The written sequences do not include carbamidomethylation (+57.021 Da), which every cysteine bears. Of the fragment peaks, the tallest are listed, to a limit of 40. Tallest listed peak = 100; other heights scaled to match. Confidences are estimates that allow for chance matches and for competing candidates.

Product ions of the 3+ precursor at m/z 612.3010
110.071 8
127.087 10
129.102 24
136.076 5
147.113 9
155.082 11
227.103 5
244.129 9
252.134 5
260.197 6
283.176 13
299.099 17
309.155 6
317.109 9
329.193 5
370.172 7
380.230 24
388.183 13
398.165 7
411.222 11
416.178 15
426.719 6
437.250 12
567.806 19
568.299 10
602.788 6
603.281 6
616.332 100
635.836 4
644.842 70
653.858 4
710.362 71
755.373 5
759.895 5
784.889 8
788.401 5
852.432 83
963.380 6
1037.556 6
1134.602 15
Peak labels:
ion	m/z
y3 +PGR	329.193
y8	755.373
y9 +P	852.432
y9^2+	426.719
y11 +GK	1037.556
y12 +P	1134.602
y12^2+	567.806
y13^2+ +P	616.332
y14^2+ +G	644.842
y15^2+ +M	710.362
y16^2+ +V	759.895
y17^2+ +G	788.401
b4	317.109
b5 +V	416.178
y14-H2O^2+	635.836
b4-H2O	299.099
b5-H2O	398.165
a5	388.183
int GP-CO	127.087
int GP	155.082
int SGV	244.129
int GPP	252.134
int PGK	283.176
int GPPG	309.155
int PSGQ	370.172
int PPGK	380.230
int PGKPG	437.250
Suggested sequence: GDSGVMGPPGKPGPSGQPGR [near certain]
Mods: none
Chemical formula: C76H123N25O26S
Calculated mass: 1833.8792 Da
Mass error: +1.1 ppm
Explained intensity: 84%
Bonds covered: 10 of 19
Residues whose order the peaks leave open: G1-S3, G10-K11, G13-Q17, P18-R20

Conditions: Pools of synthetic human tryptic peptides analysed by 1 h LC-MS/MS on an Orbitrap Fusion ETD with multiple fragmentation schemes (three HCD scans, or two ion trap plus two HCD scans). Experimental condition: run type: standard. Fragmentation technique: HCD. The peptides are synthetic standards.